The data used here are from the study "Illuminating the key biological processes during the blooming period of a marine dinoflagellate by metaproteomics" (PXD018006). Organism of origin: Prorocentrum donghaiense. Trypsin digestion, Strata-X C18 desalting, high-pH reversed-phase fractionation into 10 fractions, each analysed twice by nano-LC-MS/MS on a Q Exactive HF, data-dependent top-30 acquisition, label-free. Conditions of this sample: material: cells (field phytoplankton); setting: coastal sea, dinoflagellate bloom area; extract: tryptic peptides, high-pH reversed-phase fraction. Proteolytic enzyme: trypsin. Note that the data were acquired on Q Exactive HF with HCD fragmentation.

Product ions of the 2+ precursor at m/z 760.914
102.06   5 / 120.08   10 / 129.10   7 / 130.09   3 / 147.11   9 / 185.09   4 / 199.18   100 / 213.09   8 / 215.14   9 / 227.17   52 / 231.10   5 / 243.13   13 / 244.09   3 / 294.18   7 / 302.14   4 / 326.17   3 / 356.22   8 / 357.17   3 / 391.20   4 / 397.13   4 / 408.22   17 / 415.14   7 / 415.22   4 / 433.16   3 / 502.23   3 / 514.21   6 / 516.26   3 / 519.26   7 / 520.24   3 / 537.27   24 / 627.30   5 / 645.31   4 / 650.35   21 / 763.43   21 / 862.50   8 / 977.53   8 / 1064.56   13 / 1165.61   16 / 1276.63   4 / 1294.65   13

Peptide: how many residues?
Number of residues: 13.

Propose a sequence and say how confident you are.
LLETSDVLIENFK (very strong, 99%)

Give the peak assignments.
199.18 (a2), 227.17 (b2), 537.27 (y4), 763.43 (y6), 650.35 (y5), 408.22 (y3), 1165.61 (y10), 243.13 (internal LE), 1294.65 (y11), 1064.56 (y9), 120.08 (imm F), 147.11 (y1), 215.14 (internal LE-28), 862.50 (y7), 213.09 (internal ET-18), 356.22 (b3), 977.53 (y8), 294.18 (y2), 129.10 (y1-18), 519.26 (y4-18), 231.10 (internal ET), 102.06 (imm E), 415.22 (internal SDVL), 302.14 (internal SDV), 1276.63 (y11-18), 244.09 (internal EN), 130.09 (y1-17), 357.17 (internal IEN), 433.16 (internal ETSD)

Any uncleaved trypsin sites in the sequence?
No missed cleavages.

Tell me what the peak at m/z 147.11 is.
It is y1 at m/z 147.11: the last residue (K), charge 1+.

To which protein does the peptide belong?
CoA transferase (PCOR1329_LOCUS71042, A0ABN9WVT7, Prorocentrum cordatum), residues 11 to 23.